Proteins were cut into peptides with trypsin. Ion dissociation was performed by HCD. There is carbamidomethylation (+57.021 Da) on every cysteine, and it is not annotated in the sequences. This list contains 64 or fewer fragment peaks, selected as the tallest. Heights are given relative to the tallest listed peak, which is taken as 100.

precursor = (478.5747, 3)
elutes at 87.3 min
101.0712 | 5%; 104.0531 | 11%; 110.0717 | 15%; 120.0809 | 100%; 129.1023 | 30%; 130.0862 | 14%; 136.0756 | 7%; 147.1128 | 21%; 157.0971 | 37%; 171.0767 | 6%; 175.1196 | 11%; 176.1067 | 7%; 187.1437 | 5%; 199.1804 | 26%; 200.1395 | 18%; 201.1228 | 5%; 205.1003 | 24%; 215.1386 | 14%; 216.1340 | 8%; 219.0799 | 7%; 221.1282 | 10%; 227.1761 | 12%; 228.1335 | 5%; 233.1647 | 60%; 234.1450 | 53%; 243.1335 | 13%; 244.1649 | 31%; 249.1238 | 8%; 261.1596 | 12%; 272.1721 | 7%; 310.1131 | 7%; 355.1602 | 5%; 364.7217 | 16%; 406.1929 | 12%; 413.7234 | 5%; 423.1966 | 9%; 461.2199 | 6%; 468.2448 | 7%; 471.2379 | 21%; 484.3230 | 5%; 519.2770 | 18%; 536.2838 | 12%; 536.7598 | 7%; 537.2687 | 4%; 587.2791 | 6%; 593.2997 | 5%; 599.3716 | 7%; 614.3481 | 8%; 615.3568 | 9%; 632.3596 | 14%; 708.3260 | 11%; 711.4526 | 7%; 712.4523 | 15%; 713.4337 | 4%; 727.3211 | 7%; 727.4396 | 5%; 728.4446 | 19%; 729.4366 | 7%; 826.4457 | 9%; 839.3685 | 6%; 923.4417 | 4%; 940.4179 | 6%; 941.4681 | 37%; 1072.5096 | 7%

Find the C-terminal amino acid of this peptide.
Lysine (K)

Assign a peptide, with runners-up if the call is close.
LFTMN(deam)GHLLGDSK [99%]

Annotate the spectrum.
104.05 immonium M, 110.07 immonium H, 120.08 immonium F, 129.10 y1-H2O, 130.09 y1-NH3, 147.11 y1, 199.18 int. LL-CO, 216.13 y2-H2O, 221.13 int. FT-CO, 227.18 int. LL, 233.16 a2, 234.15 y2, 249.12 int. FT, 261.16 b2, 310.11 int. N(deam)GH, 406.19 y4, 413.72 y8++, 423.20 int. N(deam)GHL, 471.24 y9++, 519.28 y5, 536.76 y10++, 587.28 y11++, 614.35 y6-H2O, 632.36 y6, 826.45 y8, 941.47 y9, 1072.51 y10

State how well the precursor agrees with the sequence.
The theoretical m/z is 478.5746, which gives an error of +0.2 ppm.

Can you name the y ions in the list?
y1, y2, y4, y5, y6, y8, y9, y10 and y11.